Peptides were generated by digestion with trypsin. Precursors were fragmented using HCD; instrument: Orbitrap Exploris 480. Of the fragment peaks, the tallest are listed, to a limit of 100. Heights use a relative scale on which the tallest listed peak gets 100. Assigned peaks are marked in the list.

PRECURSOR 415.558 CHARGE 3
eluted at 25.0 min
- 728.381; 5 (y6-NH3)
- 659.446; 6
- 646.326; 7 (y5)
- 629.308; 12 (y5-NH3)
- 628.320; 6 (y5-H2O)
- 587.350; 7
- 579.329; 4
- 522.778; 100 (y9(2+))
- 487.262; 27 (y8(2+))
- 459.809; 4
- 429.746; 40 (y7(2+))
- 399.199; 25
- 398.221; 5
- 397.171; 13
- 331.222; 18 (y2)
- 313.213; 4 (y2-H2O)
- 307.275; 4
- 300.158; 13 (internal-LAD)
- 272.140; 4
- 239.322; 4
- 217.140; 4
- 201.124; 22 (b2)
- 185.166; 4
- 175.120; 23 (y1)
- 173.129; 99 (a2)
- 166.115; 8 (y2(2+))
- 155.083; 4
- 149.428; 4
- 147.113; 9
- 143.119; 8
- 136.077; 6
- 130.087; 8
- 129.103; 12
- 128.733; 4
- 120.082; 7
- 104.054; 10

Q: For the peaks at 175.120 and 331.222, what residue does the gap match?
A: The spacing comes out at 156.102. That corresponds to arginine (R), residue mass 156.101.

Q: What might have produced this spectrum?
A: SLADLVAEDRR
Est. probability: 0.98

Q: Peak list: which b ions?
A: b2.

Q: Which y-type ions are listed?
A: y1, y2, y5, y7, y8 and y9.